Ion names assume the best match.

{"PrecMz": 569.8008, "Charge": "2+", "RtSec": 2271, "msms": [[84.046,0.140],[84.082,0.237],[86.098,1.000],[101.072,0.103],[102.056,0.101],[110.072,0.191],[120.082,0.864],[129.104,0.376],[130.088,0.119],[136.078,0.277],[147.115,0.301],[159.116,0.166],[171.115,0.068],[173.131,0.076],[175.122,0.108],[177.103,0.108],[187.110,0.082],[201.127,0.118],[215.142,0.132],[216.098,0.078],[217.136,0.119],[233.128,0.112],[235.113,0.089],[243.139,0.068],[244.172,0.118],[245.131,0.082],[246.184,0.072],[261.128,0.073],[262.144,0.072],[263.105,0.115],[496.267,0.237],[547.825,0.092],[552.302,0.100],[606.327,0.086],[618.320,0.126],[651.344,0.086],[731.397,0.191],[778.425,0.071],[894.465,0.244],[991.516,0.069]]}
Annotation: 147.115 is y1+; 246.184 is y2+; 618.320 is y5+; 731.397 is y6+; 894.465 is y7+; 991.516 is y8+; 496.267 is y8++; 245.131 is b2+; 129.104 is y1-H2O+; 130.088 is y1-NH3+; 217.136 is a2+; 215.142 is IE-CO internal; 243.139 is IE internal; 261.128 is PY internal; 84.046 is Imm-E-H2O; 84.082 is Imm-K-NH3; 86.098 is Imm-L/I; 102.056 is Imm-E; 120.082 is Imm-F; 136.078 is Imm-Y
Interpretation: FPYIEENVK
Confidence: 99%
Modified residues: none; Chemical formula: C54H79N11O16; Theoretical neutral mass: 1137.5706 Da; Share of listed intensity explained: 70%; Bonds covered: 6 of 8; Protein: Enolase-phosphatase E1 (ENOPH1, Q9UHY7); Cleavage: one end was not made by the enzyme; Residues the ladder does not order: E5-N7

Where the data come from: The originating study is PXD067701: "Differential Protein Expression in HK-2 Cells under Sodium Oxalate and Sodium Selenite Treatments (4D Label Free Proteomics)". The specimen is from Homo sapiens. Experimental condition: strain: HK-2; material: cells. The peptides result from digestion with trypsin. The measurements used Q Exactive as the mass spectrometer and HCD for fragmentation.